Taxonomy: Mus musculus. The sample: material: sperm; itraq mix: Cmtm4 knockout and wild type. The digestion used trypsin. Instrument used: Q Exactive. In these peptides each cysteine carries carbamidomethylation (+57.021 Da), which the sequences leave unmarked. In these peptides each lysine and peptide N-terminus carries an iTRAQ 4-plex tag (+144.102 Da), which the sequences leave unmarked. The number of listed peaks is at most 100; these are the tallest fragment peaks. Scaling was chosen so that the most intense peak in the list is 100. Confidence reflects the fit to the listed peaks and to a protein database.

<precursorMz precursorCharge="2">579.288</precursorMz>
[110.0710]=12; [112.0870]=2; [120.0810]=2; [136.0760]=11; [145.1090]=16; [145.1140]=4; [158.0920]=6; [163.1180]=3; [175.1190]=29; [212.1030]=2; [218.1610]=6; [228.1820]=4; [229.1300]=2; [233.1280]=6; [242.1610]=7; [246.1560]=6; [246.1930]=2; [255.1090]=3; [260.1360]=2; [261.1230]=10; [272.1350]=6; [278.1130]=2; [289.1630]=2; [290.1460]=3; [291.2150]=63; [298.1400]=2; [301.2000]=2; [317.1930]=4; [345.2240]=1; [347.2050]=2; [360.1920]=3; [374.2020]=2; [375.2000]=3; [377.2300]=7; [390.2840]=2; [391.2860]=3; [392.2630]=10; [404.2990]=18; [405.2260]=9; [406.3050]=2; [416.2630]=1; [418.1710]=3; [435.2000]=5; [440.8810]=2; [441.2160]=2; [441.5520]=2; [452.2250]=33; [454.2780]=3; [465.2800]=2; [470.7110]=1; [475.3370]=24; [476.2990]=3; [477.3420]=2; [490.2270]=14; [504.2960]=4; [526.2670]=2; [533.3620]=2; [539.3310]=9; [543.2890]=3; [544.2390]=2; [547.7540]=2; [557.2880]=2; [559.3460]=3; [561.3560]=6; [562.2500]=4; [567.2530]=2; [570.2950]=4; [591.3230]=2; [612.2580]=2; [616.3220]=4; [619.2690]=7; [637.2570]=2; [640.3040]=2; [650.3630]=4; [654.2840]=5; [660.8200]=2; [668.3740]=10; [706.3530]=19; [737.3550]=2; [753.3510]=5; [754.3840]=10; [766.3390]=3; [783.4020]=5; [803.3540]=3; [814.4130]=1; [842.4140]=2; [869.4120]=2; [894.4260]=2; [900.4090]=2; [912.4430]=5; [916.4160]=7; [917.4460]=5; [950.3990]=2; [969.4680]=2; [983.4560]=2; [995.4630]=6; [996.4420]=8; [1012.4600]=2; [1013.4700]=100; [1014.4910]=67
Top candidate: PYVSDYNR (prob. 99%)
Molecular formula: C49[13C]3H76N13[15N]O16; Monoisotopic mass: 1156.5635 Da; Share of listed intensity explained: 26%; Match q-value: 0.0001; Protein: Sperm microtubule associated protein 2 (Spmap2, Q9JMB1); Residues: 284-291; Organism: Mus musculus; Stretches of unproven order: none
Fragment ions: {"y3": 452.2250, "y1": 175.1190, "b5": 706.3530, "intact tag": 145.1090, "imm(Y)": 136.0760, "b2": 405.2260, "y7": 916.4160, "b1": 242.1610, "a2": 377.2300, "y1-NH3": 158.0920, "y2-NH3": 272.1350, "y6": 753.3510, "y3-NH3": 435.2000, "y5": 654.2840, "b3": 504.2960, "a3": 476.2990, "imm(R-NH3)": 112.0870, "y4": 567.2530, "y2": 289.1630, "b4": 591.3230, "b7": 983.4560, "b6": 869.4120, "y5-NH3": 637.2570}